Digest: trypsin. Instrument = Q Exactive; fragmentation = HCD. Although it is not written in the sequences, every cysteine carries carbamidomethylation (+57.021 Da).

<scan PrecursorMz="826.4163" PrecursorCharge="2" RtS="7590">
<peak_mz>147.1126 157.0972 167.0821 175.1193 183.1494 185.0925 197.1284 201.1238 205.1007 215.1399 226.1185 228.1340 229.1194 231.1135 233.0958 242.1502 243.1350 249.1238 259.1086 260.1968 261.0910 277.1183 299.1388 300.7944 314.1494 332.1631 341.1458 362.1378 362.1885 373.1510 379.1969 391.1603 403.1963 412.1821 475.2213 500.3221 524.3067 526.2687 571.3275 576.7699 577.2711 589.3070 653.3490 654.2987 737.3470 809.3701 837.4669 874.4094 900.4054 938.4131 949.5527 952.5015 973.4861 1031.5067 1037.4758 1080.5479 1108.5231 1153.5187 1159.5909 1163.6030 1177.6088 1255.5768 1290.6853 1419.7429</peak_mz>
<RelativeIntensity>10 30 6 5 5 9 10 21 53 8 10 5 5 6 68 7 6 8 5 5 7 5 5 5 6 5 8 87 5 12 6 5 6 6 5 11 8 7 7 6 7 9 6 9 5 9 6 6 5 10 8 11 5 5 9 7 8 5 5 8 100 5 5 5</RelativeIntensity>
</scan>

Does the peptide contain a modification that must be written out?
No.

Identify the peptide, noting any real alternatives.
1. TMEIPQDALETYLK	near certain, 99%

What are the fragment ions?
y1 147.1126
a2 205.1007
internal EI-CO 215.1399
internal PQ 226.1185
b2 233.0958
internal EI 243.1350
y2 260.1968
internal ME 261.0910
internal PQD 341.1458
b3 362.1378
internal PQDA 412.1821
b4 475.2213
y4 524.3067
y10^2 589.3070
y5 653.3490
y7 837.4669
y8 952.5015
y9 1080.5479
y10-H2O 1159.5909
y10 1177.6088
y11 1290.6853
y12 1419.7429